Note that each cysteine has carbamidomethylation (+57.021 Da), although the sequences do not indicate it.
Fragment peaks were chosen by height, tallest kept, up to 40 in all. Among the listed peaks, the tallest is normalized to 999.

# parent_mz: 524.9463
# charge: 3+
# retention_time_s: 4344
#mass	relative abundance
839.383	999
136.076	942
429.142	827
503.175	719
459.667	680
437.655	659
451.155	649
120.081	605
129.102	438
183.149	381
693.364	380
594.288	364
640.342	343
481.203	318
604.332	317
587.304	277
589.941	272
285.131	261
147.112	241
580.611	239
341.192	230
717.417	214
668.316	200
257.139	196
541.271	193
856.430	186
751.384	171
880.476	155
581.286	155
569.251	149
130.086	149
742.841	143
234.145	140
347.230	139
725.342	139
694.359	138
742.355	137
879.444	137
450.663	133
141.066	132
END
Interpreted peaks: 147.11 y1 +K; 234.15 y2 +S; 347.23 y3 +L; 604.33 y5 +QE; 717.42 y6 +I; 880.48 y7 +Y; 481.20 b4; 594.29 b5 +L; 693.36 b6 +V; 856.43 b7 +Y; 129.10 y1-H2O; 130.09 y1-NH3; 587.30 y5-NH3; 136.08 imm(Y)
Assignment: EDHVLVYIQELSK (confidence 95%)
Modified residues: none
Molecular formula: C71H113N17O23
Mass error: -1.6 ppm
Share of listed intensity explained: 32%
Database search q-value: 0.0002
Protein match: Alpha-2-macroglobulin (LOC127362163, A0A8P4KEH9)
Position in protein: 1405-1417
Species: Dicentrarchus labrax
Measured neutral mass: 1571.817 Da
Order not shown by the fragments: E1-V4, Q9-E10

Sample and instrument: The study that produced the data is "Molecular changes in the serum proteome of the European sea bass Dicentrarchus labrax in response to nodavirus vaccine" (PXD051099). The sample was prepared from Dicentrarchus labrax. Sample details: material: blood serum. The peptides come from proteins digested with trypsin. Which instrument? Orbitrap Exploris 480.